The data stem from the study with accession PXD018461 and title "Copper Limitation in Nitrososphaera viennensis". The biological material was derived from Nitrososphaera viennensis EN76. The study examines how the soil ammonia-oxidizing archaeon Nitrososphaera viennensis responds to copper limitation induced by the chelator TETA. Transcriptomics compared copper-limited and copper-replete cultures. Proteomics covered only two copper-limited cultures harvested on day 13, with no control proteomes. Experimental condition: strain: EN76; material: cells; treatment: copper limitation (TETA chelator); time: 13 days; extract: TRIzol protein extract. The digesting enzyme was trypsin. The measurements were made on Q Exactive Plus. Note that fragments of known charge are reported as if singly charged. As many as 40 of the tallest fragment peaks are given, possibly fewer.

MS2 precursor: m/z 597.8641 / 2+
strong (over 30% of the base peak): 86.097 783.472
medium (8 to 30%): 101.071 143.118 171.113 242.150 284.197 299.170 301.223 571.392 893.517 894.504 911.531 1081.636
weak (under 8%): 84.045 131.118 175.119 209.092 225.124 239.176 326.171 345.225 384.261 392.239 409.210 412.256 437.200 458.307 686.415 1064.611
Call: IGIQPDIIAVR (confidence 99%)
Formula: C54H95N15O15; Theoretical neutral mass: 1193.7132 Da; Precursor error: +0.4 ppm; Explained intensity: 94%; Bond coverage: 9 of 10; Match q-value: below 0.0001; Taxon: Nitrososphaera viennensis
Annotation:
ion	m/z
imm Q-NH3	84.05
imm L/I	86.10
imm Q	101.07
a2+	143.12
b2+	171.11
y1+	175.12
internal IQ	242.15
b3+	284.20
internal GIQ	299.17
internal PDI	326.17
y3+	345.23
a4+	384.26
y7++	392.24
b4+	412.26
y4+	458.31
y5+	571.39
y6+	686.42
y7+	783.47
y8-H2O+	893.52
y8-NH3+	894.50
y8+	911.53
y10-NH3+	1064.61
y10+	1081.64